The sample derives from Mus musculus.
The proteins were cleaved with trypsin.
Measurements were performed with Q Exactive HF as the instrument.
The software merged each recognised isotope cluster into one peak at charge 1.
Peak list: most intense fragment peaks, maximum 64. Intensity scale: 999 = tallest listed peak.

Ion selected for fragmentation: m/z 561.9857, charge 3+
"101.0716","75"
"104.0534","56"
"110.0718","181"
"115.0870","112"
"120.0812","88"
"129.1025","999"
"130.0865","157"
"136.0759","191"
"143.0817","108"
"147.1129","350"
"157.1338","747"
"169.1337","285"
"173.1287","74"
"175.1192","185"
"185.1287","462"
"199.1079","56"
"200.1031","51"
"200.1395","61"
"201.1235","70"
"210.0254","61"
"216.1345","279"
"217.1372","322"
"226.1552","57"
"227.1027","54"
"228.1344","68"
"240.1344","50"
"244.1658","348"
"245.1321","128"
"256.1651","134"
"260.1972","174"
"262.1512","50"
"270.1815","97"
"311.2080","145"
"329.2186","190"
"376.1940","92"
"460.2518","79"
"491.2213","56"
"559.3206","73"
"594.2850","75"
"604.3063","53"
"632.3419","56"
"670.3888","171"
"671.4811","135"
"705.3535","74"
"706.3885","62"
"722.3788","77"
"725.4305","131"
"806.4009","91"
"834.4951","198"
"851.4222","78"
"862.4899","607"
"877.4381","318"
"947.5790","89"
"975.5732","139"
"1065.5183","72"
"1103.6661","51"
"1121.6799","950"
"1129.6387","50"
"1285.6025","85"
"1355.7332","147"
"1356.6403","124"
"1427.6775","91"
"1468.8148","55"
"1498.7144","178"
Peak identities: Imm-Q at 101.0716, y1-H2O at 129.1025, y1-NH3 at 130.0865, Imm-Y at 136.0759, y1 at 147.1129, b2-NH3 at 199.1079, b2 at 216.1345, y2-H2O at 226.1552, y2 at 244.1658, b3-H2O at 311.2080, b3 at 329.2186, y6 at 632.3419, y10 at 1129.6387, y12 at 1355.7332, y13 at 1468.8148
Candidates, best first:
1. SKLPEKQQLAPGYPK | 90%
PTMs: none
Calculated monoisotopic mass: 1682.9356 Da
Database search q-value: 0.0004
Protein: Treacle protein (Tcof1, O08784)
Observed mass: 1682.935 Da
Residues whose order the peaks leave open: S1-K2, P4-E5, K6-L9, A10-Y13